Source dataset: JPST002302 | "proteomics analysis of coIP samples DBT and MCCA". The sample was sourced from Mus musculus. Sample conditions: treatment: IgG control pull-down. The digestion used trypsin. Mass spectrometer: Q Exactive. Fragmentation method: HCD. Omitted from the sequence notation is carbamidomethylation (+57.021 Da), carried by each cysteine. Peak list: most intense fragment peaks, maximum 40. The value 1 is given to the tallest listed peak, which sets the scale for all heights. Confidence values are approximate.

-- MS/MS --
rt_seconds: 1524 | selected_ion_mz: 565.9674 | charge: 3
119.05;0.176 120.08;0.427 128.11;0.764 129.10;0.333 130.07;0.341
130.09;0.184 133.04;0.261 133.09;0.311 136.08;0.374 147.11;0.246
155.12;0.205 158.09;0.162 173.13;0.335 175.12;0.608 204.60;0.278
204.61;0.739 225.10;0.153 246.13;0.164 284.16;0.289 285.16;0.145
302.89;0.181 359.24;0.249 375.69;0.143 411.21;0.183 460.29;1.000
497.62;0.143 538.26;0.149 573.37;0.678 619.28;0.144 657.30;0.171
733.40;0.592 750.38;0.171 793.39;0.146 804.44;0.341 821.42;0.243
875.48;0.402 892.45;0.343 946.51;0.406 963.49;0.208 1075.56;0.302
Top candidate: (+42.01)-LQISHEAAACITALR (0.85)
Modified residues: acetylation on the N-terminus | Chemical formula: C72H122N22O23S | Error: +1.8 ppm | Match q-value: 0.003 | Taxon: Mus musculus
Assigned peaks: 128.11 is a1+; 133.04 is C(cam) immonium; 158.09 is y1-NH3+; 175.12 is y1+; 225.10 is internal SH; 284.16 is b2+; 359.24 is y3+; 375.69 is b6++; 411.21 is b7++; 460.29 is y4+; 573.37 is y5+; 733.40 is y6+; 750.38 is b6+; 804.44 is y7+; 821.42 is b7+; 875.48 is y8+; 892.45 is b8+; 946.51 is y9+; 963.49 is b9+; 1075.56 is y10+